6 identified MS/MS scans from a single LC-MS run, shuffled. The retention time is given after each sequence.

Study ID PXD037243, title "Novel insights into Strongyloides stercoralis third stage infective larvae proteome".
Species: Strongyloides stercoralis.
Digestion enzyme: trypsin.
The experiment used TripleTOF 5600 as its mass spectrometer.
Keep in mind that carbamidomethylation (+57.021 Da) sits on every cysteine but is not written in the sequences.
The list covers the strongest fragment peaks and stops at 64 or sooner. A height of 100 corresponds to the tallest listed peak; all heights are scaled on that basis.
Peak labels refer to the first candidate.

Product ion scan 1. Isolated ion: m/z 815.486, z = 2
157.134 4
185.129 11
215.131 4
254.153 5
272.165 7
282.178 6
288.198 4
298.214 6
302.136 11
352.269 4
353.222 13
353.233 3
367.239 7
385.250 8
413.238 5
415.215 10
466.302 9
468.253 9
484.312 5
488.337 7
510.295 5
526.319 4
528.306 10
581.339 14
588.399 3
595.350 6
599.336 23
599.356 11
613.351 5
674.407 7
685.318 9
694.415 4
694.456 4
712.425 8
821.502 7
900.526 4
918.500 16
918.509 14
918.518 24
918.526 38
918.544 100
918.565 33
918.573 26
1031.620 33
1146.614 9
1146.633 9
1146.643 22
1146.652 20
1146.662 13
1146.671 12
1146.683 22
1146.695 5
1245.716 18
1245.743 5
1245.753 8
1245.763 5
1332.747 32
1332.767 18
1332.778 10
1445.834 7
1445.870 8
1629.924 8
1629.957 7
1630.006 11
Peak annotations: {"288.198": "y2", "674.407": "y6", "821.502": "y7", "918.544": "y8", "1031.620": "y9", "1146.652": "y10", "1245.716": "y11", "1332.747": "y12", "1445.834": "y13", "185.129": "b2", "298.214": "b3", "385.250": "b4", "484.312": "b5", "599.336": "b6", "712.425": "b7", "900.526": "y8-H2O", "367.239": "b4-H2O", "466.302": "b5-H2O", "581.339": "b6-H2O", "694.415": "b7-H2O", "157.134": "a2", "1629.957": "precursor", "302.136": "SVD internal", "415.215": "LSVD internal"}
Leading candidate: IALSVDIPFSVSILR
Conf.: confident
Eluted at 21.6 min

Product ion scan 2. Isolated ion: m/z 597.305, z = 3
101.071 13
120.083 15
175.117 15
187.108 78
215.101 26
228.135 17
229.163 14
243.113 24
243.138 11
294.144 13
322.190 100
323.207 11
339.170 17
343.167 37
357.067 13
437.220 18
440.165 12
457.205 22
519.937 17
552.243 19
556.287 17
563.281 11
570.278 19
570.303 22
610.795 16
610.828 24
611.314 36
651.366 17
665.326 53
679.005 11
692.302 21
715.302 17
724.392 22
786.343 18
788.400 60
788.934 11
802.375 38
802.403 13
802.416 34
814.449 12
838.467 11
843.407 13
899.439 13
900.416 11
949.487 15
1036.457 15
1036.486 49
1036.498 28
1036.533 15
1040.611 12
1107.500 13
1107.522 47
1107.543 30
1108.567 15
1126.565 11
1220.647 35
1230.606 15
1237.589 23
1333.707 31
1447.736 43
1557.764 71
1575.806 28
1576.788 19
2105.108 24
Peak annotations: {"175.117": "y1", "322.190": "y2", "437.220": "y3", "552.243": "y4", "665.326": "y5", "802.375": "y6", "1036.486": "y8", "1107.522": "y9", "610.795": "y10 2+", "1333.707": "y11", "1447.736": "y12", "1575.806": "y13", "788.400": "y13 2+", "215.101": "b2", "343.167": "b3", "457.205": "b4", "570.278": "b5", "563.281": "b10 2+", "1557.764": "y13-H2O", "1107.543": "b10-H2O", "1220.647": "b11-H2O", "610.828": "b11-H2O 2+", "611.314": "b11-NH3 2+", "187.108": "a2", "228.135": "VQ internal", "101.071": "Imm-Q", "120.083": "Imm-F"}
Leading candidate: DVQNILASFHIDDFR
Conf.: confident
Eluted at 20.4 min

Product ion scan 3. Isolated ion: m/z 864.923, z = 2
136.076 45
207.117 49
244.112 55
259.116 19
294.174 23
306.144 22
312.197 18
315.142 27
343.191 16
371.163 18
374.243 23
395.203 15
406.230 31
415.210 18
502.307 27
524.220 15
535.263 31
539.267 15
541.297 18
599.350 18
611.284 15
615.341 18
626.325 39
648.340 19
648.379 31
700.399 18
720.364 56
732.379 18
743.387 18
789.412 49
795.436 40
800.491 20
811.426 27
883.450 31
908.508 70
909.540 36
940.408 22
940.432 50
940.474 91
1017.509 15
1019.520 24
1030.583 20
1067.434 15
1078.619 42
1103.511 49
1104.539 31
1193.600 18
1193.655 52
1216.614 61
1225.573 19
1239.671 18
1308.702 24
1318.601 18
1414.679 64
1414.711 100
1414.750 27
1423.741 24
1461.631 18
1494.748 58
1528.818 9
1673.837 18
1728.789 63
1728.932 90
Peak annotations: {"374.243": "y4", "502.307": "y5", "720.364": "y7", "883.450": "y8", "940.474": "y9", "1103.511": "y10", "1216.614": "y11", "1414.711": "y13", "743.387": "y14 2+", "244.112": "b2", "315.142": "b3", "626.325": "b6", "789.412": "b7", "312.197": "PTL internal", "136.076": "Imm-Y"}
Leading candidate: GWAPTLYGYSMQGLGK
Conf.: confident
Eluted at 17.1 min

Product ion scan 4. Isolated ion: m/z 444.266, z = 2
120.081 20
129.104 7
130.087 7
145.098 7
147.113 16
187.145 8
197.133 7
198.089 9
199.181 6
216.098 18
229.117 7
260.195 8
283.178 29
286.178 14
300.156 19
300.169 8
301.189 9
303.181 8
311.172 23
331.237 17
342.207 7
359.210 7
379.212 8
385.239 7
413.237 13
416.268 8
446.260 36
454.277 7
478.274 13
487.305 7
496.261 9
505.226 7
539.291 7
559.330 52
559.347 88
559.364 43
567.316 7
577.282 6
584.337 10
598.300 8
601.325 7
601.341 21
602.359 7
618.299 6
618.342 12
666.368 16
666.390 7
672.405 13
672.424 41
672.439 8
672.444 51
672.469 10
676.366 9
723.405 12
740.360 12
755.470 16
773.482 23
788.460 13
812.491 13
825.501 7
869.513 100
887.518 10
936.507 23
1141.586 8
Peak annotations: {"147.113": "y1", "260.195": "y2", "331.237": "y3", "446.260": "y4", "559.347": "y5", "672.424": "y6", "773.482": "y7", "216.098": "b3", "129.104": "y1-H2O", "130.087": "y1-NH3", "755.470": "y7-H2O", "812.491": "y8-H2O", "198.089": "b3-H2O", "311.172": "b4-H2O", "539.291": "b6-H2O", "723.405": "b8-H2O", "887.518": "precursor", "300.156": "IDA internal", "413.237": "LIDA internal"}
Leading candidate: GGTLIDAIK
Conf.: confident
Eluted at 12.3 min

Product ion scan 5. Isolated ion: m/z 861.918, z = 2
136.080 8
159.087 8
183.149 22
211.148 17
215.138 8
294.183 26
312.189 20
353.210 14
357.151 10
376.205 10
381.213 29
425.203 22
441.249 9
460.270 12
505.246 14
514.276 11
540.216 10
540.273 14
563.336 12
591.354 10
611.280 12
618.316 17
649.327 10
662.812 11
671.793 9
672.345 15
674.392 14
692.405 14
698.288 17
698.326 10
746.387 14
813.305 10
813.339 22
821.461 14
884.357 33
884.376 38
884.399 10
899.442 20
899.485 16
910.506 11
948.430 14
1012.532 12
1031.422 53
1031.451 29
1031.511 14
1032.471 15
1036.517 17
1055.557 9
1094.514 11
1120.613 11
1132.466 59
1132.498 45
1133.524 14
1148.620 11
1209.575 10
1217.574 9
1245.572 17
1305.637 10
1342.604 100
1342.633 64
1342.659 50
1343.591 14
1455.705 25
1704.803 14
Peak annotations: {"425.203": "y3", "698.288": "y6", "813.339": "y7", "884.357": "y8", "1031.422": "y9", "1132.466": "y10", "1245.572": "y11", "1342.604": "y12", "1455.705": "y13", "381.213": "b4", "591.354": "b6", "692.405": "b7", "910.506": "b9", "662.812": "y12-H2O 2+", "674.392": "b7-H2O", "821.461": "b8-H2O"}
Leading candidate: [Gln->pyro-Glu]-QGVLPLTFADSADYDK
Conf.: confident
Eluted at 19.1 min

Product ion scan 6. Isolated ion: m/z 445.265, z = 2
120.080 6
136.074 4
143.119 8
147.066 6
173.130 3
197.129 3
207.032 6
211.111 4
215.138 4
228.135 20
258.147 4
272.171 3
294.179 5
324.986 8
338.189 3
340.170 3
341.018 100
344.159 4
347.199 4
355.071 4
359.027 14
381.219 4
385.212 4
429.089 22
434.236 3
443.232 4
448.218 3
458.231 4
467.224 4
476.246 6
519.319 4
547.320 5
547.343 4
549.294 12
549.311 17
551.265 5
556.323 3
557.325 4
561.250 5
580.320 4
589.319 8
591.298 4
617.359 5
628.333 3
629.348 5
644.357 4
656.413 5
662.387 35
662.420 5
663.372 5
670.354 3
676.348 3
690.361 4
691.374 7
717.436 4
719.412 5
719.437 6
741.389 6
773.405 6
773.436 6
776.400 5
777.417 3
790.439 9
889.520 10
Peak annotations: {"294.179": "y2", "381.219": "y3", "549.311": "y5", "662.387": "y6", "790.439": "y7", "228.135": "b2", "434.236": "y4-H2O", "773.405": "y7-NH3", "211.111": "b2-NH3", "889.520": "precursor", "120.080": "Imm-F"}
Leading candidate: VQLPASFK
Conf.: confident
Eluted at 11.3 min